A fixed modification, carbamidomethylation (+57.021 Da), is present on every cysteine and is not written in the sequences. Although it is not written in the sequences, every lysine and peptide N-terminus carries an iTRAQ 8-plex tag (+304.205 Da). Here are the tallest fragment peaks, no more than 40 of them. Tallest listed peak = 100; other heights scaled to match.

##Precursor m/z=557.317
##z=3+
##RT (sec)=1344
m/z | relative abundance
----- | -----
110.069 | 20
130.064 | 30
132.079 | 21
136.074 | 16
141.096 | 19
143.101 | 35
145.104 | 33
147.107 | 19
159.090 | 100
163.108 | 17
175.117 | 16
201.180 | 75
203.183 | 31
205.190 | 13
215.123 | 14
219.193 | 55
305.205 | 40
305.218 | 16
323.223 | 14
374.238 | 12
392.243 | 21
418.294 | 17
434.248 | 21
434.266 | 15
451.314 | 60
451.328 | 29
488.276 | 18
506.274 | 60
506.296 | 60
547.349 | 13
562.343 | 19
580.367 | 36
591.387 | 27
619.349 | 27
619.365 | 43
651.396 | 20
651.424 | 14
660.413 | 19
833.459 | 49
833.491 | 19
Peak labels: 451.314 is y1; 580.367 is y2; 651.396 is y3; 392.243 is b1; 506.296 is b2; 619.365 is b3; 833.459 is b5; 562.343 is y2-H2O; 488.276 is b2-H2O; 591.387 is a3; 159.090 is imm(W)
Candidate: SNIVDWAEK 99%
Formula: C61[13C]14H120N18[15N]2O22
Theoretical neutral mass: 1668.9296 Da
Explained intensity: 38%
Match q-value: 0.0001

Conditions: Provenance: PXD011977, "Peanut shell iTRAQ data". Biological source: Arachis hypogaea. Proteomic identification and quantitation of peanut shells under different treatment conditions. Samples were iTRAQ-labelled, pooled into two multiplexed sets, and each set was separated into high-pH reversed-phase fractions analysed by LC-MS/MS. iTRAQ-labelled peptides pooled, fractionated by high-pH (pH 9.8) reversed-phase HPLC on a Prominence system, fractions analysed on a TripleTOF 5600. Recorded for this sample: run type: fraction series; material: shell; extract: high-pH reversed-phase peptide fraction; itraq channels: mixed treatment conditions. Proteins were proteolysed with trypsin. Source instrument: TripleTOF 5600.